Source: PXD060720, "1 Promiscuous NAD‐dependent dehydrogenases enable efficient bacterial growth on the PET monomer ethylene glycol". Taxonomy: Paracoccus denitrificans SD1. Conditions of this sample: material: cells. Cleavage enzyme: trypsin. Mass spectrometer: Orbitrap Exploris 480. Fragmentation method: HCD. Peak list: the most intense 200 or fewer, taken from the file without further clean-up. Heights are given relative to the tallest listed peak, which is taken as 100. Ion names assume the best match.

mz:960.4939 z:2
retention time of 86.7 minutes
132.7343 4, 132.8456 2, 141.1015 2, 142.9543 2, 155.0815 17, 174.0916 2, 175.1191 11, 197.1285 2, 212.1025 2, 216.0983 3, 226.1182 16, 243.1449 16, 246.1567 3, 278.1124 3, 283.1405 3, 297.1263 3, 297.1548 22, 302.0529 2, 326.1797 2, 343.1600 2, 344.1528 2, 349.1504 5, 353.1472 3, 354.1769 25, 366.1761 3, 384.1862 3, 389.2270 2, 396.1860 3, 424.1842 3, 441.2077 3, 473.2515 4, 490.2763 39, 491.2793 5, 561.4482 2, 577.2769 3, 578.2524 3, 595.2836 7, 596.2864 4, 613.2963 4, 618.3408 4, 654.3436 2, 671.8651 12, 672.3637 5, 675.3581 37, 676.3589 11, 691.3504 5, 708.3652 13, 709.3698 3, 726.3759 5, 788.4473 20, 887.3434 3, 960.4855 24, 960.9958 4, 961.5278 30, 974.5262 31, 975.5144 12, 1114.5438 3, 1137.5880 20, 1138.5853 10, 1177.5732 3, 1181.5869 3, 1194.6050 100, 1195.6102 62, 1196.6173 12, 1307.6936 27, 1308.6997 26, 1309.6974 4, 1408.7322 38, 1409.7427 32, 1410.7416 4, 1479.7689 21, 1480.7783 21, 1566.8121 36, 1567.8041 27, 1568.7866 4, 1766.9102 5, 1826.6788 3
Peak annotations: b2 155.0815 | y1 175.1191 | int. QS 216.0983 | b3 226.1182 | y2 246.1567 | int. GQP 283.1405 | int. PAQ 297.1548 | a4 326.1797 | b4 354.1769 | int. PAQS 384.1862 | b5-NH3 424.1842 | b5 441.2077 | y4-NH3 473.2515 | y4 490.2763 | y4+i 491.2793 | b7-H2O 595.2836 | b7-H2O+i 596.2864 | b7 613.2963 | y5 618.3408 | y11(2+) 654.3436 | y6 675.3581 | y6+i 676.3589 | b8-H2O 708.3652 | b8-H2O+i 709.3698 | b8 726.3759 | y7 788.4473 | precursor(2+) 960.4855 | precursor(2+)+i 960.9958 | y8 974.5262 | b11-H2O 1114.5438 | y9 1137.5880 | y9+i 1138.5853 | y10-NH3 1177.5732 | y10 1194.6050 | y10+i 1195.6102 | y10+2i 1196.6173 | y11 1307.6936 | y11+i 1308.6997 | y11+2i 1309.6974 | y12 1408.7322 | y12+i 1409.7427 | y12+2i 1410.7416 | y13 1479.7689 | y13+i 1480.7783 | y14 1566.8121 | y14+i 1567.8041
Hits:
  GPAQSATIGYWIGQPFAR - 99%
Elemental formula: C89H130N24O24
Calculated monoisotopic mass: 1918.9690 Da
Precursor error: +2.2 ppm
Bond coverage: 15 of 17
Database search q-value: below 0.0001
Protein: GCN5-related N-acetyltransferase (Pden_4313, A1BA33)
Protein's organism: Paracoccus denitrificans
Residues whose order the peaks leave open: G1-P2, P15-F16